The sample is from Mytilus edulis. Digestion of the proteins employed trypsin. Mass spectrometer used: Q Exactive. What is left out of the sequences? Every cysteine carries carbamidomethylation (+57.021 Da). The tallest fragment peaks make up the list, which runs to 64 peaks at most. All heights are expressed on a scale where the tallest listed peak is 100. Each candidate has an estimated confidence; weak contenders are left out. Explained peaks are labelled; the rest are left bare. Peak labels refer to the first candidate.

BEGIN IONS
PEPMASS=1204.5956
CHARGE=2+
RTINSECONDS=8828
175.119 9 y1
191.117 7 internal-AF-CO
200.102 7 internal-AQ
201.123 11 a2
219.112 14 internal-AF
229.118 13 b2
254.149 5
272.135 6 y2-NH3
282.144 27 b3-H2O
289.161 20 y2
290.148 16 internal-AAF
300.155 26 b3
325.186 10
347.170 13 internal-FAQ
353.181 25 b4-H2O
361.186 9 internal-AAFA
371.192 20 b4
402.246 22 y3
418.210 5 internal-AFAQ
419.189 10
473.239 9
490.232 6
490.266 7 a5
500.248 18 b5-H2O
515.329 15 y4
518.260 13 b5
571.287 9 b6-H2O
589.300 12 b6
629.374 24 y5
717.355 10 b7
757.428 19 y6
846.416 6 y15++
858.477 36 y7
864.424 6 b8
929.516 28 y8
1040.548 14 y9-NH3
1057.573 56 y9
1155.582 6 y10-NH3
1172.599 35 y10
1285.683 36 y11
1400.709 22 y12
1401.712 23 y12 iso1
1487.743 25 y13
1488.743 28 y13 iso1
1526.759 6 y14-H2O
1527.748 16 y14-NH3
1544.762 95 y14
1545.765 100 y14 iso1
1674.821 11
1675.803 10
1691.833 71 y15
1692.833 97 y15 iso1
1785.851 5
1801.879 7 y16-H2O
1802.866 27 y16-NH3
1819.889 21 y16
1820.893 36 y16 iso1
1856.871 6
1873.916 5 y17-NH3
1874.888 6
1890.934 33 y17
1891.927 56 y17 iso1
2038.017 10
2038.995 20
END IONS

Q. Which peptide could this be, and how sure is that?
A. EVAAFAQFGSDLDQATQNLLNR [0.99]

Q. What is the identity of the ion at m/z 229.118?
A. m/z 229.118 is b2: the first 2 residues (EV), charge 1+.

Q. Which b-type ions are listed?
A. b2, b3, b4, b5, b6, b7 and b8.

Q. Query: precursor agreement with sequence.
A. Calc. m/z 1204.5957, error -0.1 ppm.